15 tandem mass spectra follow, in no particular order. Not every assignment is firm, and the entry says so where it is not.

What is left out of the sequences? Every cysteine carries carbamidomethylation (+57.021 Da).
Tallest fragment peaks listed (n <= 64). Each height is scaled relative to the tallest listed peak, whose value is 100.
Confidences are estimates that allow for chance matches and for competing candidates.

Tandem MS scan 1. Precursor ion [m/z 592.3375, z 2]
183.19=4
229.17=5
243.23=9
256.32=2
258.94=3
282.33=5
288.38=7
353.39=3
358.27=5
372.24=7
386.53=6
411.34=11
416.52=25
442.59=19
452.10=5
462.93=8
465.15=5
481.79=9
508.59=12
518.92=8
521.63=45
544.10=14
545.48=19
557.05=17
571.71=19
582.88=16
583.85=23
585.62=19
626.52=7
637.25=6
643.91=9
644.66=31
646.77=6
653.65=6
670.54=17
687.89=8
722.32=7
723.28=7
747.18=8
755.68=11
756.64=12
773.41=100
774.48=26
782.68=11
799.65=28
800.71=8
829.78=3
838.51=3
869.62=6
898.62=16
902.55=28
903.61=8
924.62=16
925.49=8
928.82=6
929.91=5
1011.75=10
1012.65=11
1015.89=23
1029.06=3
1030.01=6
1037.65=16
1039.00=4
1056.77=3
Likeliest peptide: [Delta:H(2)C(2)]-AALEEVERLK, very likely
Share of listed intensity explained: 47%; Protein match: Plectin (PLEC, Q15149)
Fragment matches:
y2-NH3: 243.23
b3: 282.33
b4: 411.34
y3: 416.52
y7^2: 452.10
b8^2: 462.93
y8^2: 508.59
y9^2: 544.10
y4: 545.48
y5-H2O: 626.52
y5: 644.66
y6-NH3: 756.64
y6: 773.41
y6+i: 774.48
y7: 902.55
y7+i: 903.61
b8: 924.62
b8+i: 925.49
y8: 1015.89
b9: 1037.65

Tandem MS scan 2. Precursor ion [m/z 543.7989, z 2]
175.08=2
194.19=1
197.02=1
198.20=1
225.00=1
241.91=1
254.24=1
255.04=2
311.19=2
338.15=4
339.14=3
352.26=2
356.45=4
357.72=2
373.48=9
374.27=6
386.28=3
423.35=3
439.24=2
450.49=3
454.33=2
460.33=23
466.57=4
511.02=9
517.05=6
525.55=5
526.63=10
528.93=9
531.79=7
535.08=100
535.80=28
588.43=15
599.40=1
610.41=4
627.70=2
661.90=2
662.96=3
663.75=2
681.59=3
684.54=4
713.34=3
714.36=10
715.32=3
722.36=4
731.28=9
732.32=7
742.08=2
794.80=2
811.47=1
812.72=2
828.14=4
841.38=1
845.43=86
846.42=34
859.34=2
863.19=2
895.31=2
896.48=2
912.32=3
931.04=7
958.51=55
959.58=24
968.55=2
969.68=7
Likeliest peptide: KLNE[Methyl]QSPTR, very likely
Chemical formula: C45H79N15O16; Share of listed intensity explained: 67%; Protein match: Vesicle-trafficking protein SEC22b (SEC22B, O75396)
Fragment matches:
b3-H2O: 338.15
y3: 373.48
y7^2: 423.35
y4: 460.33
parent-H2O^2: 535.08
y5: 588.43
b5-NH3: 610.41
y6-H2O: 713.34
b6: 714.36
b6+i: 715.32
y6: 731.28
y7: 845.43
y7+i: 846.42
b8: 912.32
y8: 958.51
y8+i: 959.58

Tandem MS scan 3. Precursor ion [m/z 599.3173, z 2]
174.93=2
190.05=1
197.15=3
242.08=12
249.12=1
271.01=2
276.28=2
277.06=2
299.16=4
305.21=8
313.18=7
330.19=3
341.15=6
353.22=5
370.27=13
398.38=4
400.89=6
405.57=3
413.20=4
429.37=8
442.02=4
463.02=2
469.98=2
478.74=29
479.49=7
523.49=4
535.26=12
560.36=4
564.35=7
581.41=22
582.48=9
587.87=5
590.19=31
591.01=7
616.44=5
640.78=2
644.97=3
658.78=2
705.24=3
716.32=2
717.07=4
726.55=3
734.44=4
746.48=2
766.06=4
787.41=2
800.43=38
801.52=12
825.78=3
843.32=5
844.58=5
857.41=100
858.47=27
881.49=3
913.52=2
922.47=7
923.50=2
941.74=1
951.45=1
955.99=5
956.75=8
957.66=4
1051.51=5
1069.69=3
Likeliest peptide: AGLVGPE[Methyl]FHEK, very likely
Chemical formula: C55H84N14O16; Share of listed intensity explained: 65%; Protein match: Plectin (PLEC, Q15149)
Fragment matches:
b3: 242.08
y2: 276.28
a4: 313.18
b4: 341.15
a5: 370.27
b5: 398.38
y6^2: 400.89
y3: 413.20
y7^2: 429.37
y8^2: 478.74
y9^2: 535.26
y4: 560.36
parent-H2O^2: 590.19
y6: 800.43
y6+i: 801.52
y7: 857.41
y7+i: 858.47
b9: 922.47
b9+i: 923.50
y9: 1069.69

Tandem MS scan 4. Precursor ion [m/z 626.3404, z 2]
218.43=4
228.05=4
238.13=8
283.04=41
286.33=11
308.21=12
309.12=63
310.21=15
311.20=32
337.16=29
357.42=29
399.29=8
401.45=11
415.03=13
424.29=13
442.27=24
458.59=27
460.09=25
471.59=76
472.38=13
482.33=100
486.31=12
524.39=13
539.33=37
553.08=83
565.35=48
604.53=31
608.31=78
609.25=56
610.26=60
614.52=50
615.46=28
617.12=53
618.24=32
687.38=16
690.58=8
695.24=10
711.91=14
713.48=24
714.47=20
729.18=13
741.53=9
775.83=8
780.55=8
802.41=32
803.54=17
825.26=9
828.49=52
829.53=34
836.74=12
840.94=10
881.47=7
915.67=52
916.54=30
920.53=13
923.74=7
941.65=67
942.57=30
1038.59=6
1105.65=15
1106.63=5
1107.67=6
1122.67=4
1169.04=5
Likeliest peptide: not identified

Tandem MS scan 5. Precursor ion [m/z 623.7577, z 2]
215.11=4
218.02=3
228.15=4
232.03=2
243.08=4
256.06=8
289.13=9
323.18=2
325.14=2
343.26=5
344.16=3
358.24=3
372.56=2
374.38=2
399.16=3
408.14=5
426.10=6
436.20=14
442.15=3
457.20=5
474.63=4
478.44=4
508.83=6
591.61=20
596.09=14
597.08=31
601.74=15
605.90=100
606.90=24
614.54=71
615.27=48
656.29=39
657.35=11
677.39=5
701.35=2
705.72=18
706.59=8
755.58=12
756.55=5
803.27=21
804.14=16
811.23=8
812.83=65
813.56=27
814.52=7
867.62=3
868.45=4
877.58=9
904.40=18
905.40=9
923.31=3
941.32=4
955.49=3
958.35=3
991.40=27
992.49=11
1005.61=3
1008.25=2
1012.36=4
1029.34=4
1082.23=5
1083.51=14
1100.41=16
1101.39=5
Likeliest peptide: [Acetyl]-DNSTMGYM[Oxidation]AAK, likely
Fragment matches:
y2: 218.02
y3: 289.13
y4: 436.20
b4-H2O: 442.15
parent-H2O^2: 614.54
y6: 656.29
y6+i: 657.35
b7: 811.23
b8-NH3: 941.32
b9-NH3: 1012.36
b9: 1029.34
b10: 1100.41
b10+i: 1101.39

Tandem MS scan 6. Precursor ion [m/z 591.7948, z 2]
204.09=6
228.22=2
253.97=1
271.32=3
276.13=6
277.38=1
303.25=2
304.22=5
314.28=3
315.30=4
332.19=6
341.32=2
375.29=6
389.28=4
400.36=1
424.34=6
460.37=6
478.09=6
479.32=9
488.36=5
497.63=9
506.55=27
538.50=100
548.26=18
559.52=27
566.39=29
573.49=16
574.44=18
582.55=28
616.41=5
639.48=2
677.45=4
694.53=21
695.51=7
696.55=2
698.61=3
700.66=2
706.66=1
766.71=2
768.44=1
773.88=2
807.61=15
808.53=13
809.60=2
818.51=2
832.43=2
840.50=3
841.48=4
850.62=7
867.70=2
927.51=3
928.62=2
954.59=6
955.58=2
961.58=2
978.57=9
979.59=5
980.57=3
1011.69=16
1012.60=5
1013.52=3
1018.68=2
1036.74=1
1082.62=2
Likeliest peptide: VAGM[Oxidation]LQ[Deamidated]SFQGK, very likely; else VAGM[Oxidation]LQSFQGK selected as M+1, long shot
The 1 Da shift has two readings: isotope or deamidation.
Chemical formula: C51H83N13O17S; Share of listed intensity explained: 21%; Protein match: NADH-ubiquinone oxidoreductase 75 kDa subunit, mitochondrial (NDUFS1, P28331)
Fragment matches under the best match:
y2: 204.09
b3: 228.22
y3-H2O: 314.28
y3-NH3: 315.30
y3: 332.19
b4: 375.29
a5: 460.37
y4: 479.32
b5: 488.36
y5: 566.39
y6-H2O: 677.45
y7: 808.53
y7+i: 809.60
b9-H2O: 961.58
b9: 979.59
b9+i: 980.57
b10-H2O: 1018.68

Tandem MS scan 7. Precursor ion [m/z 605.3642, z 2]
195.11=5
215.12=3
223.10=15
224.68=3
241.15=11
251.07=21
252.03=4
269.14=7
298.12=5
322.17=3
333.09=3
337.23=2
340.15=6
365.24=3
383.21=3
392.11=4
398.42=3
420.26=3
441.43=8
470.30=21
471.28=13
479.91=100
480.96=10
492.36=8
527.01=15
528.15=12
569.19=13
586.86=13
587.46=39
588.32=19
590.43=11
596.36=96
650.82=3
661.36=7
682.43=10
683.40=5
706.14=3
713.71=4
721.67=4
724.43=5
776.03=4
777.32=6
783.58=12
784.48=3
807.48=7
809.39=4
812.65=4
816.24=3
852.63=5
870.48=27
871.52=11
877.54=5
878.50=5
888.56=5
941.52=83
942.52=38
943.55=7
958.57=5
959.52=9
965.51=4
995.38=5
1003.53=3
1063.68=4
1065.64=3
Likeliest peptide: [Acetyl]-LLASTLVHSVK, toss-up
Fragment matches:
a2: 241.15
b2-H2O: 251.07
b2: 269.14
b3-H2O: 322.17
y3: 333.09
b3: 340.15
y4: 470.30
y5: 569.19
parent-H2O^2: 596.36
y6: 682.43
y6+i: 683.40
y7: 783.58
y7+i: 784.48
y8: 870.48
y8+i: 871.52
b8: 877.54
y9: 941.52
y9+i: 942.52
b10: 1063.68

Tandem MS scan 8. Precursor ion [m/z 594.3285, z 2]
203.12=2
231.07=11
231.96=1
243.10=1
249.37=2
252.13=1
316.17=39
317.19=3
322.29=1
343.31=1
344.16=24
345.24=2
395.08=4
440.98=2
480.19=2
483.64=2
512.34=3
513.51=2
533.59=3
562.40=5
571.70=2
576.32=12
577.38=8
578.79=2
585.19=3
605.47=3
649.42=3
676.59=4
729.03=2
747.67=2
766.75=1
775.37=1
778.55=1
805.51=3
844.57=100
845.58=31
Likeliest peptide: [Delta:H(2)C(2)]-M[Oxidation]GLPAAPFLTK, very likely
Share of listed intensity explained: 75%; Protein match: Ataxin-1 (ATXN1, P54253)
Fragment matches:
a2: 203.12
b2: 231.07
a3: 316.17
b3: 344.16
b5: 512.34
y5: 605.47
y6: 676.59
y8: 844.57
y8+i: 845.58

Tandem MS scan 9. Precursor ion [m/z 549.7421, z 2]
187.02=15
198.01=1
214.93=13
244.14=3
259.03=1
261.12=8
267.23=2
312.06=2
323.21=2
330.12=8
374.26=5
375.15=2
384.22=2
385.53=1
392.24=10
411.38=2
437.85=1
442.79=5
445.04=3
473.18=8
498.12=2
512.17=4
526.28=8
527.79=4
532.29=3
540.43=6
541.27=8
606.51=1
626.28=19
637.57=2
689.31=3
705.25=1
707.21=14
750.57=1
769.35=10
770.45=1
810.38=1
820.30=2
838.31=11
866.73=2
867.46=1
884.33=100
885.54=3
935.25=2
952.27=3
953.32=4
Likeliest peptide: DVDE[Methyl]AYMNK, very likely
Chemical formula: C46H71N11O18S; Share of listed intensity explained: 79%; Protein match: Keratin, type II cytoskeletal 8 (KRT8, P05787)
Fragment matches:
a2: 187.02
b2: 214.93
y2-NH3: 244.14
y2: 261.12
b3-H2O: 312.06
b3: 330.12
y3-H2O: 374.26
y3: 392.24
y7^2: 442.79
b4: 473.18
b5-H2O: 526.28
y5: 626.28
b6-H2O: 689.31
b6: 707.21
y6: 769.35
y6+i: 770.45
b7-H2O: 820.30
b7: 838.31
y7: 884.33
b8: 952.27

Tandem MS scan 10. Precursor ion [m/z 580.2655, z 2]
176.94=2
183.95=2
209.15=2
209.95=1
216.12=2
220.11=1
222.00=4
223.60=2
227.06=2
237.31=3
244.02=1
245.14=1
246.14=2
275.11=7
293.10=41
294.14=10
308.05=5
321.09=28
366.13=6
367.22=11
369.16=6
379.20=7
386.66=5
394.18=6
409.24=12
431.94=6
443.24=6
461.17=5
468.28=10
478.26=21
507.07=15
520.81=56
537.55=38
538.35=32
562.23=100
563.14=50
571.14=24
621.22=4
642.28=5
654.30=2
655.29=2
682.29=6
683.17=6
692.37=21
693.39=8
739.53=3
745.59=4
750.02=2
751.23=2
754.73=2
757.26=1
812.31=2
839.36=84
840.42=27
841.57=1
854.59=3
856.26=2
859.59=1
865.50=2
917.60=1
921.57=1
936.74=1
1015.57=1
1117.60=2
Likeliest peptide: [Delta:H(2)C(2)]-FFFDVGCNK, likely
Fragment matches:
a2: 293.10
b2: 321.09
y4-NH3: 461.17
b3: 468.28
y4: 478.26
parent-H2O^2: 571.14
a5: 654.30
b5: 682.29
y6: 692.37
y6+i: 693.39
y7: 839.36
y7+i: 840.42

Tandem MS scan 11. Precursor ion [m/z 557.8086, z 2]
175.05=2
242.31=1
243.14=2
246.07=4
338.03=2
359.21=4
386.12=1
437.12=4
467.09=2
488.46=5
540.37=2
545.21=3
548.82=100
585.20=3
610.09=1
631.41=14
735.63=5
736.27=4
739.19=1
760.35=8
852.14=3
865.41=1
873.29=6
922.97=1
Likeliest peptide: QLLEE[Methyl]ELAR, very likely
Chemical formula: C48H83N13O17; Share of listed intensity explained: 83%; Protein match: Plectin (PLEC, Q15149)
Fragment matches:
y1: 175.05
y2: 246.07
y3: 359.21
y7^2: 437.12
b4-NH3: 467.09
y4: 488.46
parent-H2O^2: 548.82
y5: 631.41
y6: 760.35
y7: 873.29

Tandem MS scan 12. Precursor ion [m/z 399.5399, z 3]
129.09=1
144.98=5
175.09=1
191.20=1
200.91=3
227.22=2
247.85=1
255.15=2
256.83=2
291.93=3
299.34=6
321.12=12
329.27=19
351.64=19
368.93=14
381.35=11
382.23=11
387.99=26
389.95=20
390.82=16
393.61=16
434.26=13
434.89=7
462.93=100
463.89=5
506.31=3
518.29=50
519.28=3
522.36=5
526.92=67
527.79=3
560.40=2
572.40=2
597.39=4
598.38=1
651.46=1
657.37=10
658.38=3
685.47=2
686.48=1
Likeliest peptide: no peptide assigned

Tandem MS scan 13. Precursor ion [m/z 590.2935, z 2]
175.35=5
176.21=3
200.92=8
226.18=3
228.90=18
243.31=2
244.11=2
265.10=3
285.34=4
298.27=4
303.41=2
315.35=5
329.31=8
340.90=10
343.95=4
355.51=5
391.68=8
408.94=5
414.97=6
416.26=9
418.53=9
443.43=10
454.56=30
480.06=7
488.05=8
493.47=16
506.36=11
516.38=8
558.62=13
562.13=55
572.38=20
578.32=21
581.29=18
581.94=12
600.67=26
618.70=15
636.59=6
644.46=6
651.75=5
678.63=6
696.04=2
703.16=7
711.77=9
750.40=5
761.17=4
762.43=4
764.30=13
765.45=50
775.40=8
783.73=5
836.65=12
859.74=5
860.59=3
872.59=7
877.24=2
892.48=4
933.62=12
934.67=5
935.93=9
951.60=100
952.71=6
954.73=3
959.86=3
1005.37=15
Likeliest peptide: DIDAFW[Oxidation]LQR, very likely
Chemical formula: C54H78N14O16; Share of listed intensity explained: 43%; Protein match: U5 small nuclear ribonucleoprotein 200 kDa helicase (SNRNP200, O75643)
Fragment matches:
a2: 200.92
b2: 228.90
y3: 416.26
b5: 562.13
parent-H2O^2: 581.29
b6: 764.30
y5: 765.45
y6: 836.65
y7: 951.60
y7+i: 952.71
b8: 1005.37

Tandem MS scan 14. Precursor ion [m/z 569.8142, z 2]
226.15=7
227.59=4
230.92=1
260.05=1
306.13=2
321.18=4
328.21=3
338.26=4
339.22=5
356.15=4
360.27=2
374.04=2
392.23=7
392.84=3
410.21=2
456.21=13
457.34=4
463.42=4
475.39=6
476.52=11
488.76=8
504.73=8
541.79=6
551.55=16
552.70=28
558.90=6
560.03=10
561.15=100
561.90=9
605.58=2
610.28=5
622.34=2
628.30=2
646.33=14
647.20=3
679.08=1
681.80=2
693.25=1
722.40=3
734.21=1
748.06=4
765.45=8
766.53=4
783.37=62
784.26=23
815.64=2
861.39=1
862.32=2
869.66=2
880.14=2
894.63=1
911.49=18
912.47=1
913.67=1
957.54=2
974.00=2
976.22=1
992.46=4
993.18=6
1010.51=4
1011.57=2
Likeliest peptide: LNKHEE[Methyl]NLK, likely; else LNKHE[Methyl]ENLK, long shot
The fragments leave the site open.
Protein match: Large ribosomal subunit protein uL29 (RPL35, P42766)
Fragment matches under the best match:
a3: 328.21
b3-H2O: 338.26
b3-NH3: 339.22
y6^2: 392.23
y7^2: 456.21
b4-H2O: 475.39
parent-H2O^2: 561.15
b5: 622.34
y5: 646.33
y5+i: 647.20
b6: 765.45
b6+i: 766.53
y6: 783.37
y6+i: 784.26
y7: 911.49
y7+i: 912.47
b8: 992.46

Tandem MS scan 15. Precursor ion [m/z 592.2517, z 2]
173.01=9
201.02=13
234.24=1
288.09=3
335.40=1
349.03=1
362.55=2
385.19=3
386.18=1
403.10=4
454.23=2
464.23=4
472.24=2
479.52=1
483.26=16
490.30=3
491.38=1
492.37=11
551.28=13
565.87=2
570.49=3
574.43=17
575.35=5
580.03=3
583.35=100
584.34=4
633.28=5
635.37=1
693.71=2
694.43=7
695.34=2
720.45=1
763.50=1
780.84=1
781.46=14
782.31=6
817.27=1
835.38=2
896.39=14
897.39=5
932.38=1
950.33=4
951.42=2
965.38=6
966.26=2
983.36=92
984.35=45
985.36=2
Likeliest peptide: SLSDSE[Methyl]SDDSK, very likely
Chemical formula: C45H74N12O25; Share of listed intensity explained: 87%; Protein match: Chromobox protein homolog 3 (CBX3, Q13185)
Fragment matches:
a2: 173.01
b2: 201.02
b3: 288.09
b4-H2O: 385.19
b4: 403.10
y4: 464.23
y9-H2O^2: 483.26
b5: 490.30
b5+i: 491.38
y9^2: 492.37
y5: 551.28
parent-H2O^2: 583.35
b6: 633.28
y6: 694.43
y6+i: 695.34
y7: 781.46
y7+i: 782.31
y8: 896.39
y8+i: 897.39
b9: 950.33
b9+i: 951.42
y9-H2O: 965.38
y9-H2O+i: 966.26
y9: 983.36
y9+i: 984.35

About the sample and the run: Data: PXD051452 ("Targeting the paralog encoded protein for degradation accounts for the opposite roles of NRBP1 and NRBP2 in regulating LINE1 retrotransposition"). Source organism: Homo sapiens. The protease used was trypsin. Fragment tolerance: 0.5 m/z.